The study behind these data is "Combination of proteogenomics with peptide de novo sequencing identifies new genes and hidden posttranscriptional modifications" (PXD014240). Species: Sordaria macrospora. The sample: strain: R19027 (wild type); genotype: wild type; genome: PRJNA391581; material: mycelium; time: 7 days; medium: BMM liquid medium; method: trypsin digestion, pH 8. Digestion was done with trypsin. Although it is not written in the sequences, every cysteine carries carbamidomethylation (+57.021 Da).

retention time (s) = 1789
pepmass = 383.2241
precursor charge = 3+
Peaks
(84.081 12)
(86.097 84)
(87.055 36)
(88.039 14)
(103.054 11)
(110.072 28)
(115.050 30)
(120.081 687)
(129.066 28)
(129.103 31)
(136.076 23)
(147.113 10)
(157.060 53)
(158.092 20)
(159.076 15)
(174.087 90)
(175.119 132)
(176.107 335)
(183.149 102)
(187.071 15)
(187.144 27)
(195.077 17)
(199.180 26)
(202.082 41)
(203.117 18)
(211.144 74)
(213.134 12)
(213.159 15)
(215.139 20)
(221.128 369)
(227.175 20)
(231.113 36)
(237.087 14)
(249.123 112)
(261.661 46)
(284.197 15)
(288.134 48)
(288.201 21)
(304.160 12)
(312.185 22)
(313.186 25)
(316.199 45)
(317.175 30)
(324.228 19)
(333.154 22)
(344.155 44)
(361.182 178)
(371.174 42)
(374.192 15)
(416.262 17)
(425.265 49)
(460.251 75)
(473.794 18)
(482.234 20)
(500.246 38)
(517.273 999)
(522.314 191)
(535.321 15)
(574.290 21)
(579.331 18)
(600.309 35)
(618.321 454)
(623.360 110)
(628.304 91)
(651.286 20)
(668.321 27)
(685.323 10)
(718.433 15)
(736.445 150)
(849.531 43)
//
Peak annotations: 175.12: y1 +R | 288.20: y2 +I | 425.27: y3 +H | 213.13: y3(2+) | 522.31: y4 +P | 261.66: y4(2+) | 623.36: y5 +T | 312.19: y5(2+) | 736.45: y6 +L | 849.53: y7 +L | 473.79: y8(2+) +P | 316.20: y8(3+) | 202.08: b2 +NS | 158.09: y1-NH3 | 718.43: y6-H2O | 416.26: y7-H2O(2+) | 87.06: a1 | 174.09: a2 | 324.23: internal PLL | 86.10: immonium L/I | 110.07: immonium H
Possible sequences: {"NSPLLTPHIR": 0.99}
Chemical formula: C51H86N16O14
Matched intensity: 21%
Backbone bonds with an ion: 8 of 9
Organism: Sordaria macrospora
Neutral mass: 1146.650 Da
Order not fixed by the main ion series: N1-S2